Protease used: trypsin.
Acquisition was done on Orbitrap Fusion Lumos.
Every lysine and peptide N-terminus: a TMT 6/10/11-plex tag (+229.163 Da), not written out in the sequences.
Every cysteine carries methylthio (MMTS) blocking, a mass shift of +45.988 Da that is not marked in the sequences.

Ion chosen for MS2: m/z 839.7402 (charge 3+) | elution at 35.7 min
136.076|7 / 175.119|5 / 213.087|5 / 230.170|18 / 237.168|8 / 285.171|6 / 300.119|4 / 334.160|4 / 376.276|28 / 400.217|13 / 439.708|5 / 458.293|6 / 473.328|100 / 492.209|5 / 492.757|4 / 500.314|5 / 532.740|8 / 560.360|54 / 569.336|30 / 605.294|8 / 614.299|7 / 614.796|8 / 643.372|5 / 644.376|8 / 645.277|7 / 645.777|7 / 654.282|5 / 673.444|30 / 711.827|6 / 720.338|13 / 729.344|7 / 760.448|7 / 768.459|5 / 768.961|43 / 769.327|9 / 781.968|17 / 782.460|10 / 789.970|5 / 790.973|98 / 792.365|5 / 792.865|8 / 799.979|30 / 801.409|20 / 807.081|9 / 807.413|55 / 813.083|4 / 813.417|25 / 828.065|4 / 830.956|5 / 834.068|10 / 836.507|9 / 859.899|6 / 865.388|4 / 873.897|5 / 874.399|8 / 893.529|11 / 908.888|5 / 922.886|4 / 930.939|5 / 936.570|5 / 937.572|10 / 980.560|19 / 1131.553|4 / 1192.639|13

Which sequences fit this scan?
NRS(ph)PNGESSSPDSGYLSPK
Confidence in the match: 0.98

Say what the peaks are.
- y1+, 376.276
- y2+, 473.328
- y2++, 237.168
- y3+, 560.360
- y4+, 673.444
- y5+, 836.507
- y6+, 893.529
- y7+, 980.560
- y9+, 1192.639
- b2+, 500.314
- b3++, 334.160
- b5++, 439.708
- b7++, 532.740
- b12++, 769.327
- b15++, 922.886
- b3-H3PO4+, 569.336
- b3-H3PO4++, 285.171
- b10-H3PO4++, 614.299
- b10-H2O++, 654.282
- b12-H3PO4++, 720.338
- b14-H3PO4++, 792.365
- b15-H3PO4++, 873.897
- prec-H3PO4+++, 807.081
- prec-NH3+++, 834.068
- int. PD, 213.087
- int. SPD, 300.119
- imm(Y), 136.076
- whole tag, 230.170
- b10-H3PO4++ isotope, 614.796
- b14-H3PO4++ isotope, 792.865
- b15-H3PO4++ isotope, 874.399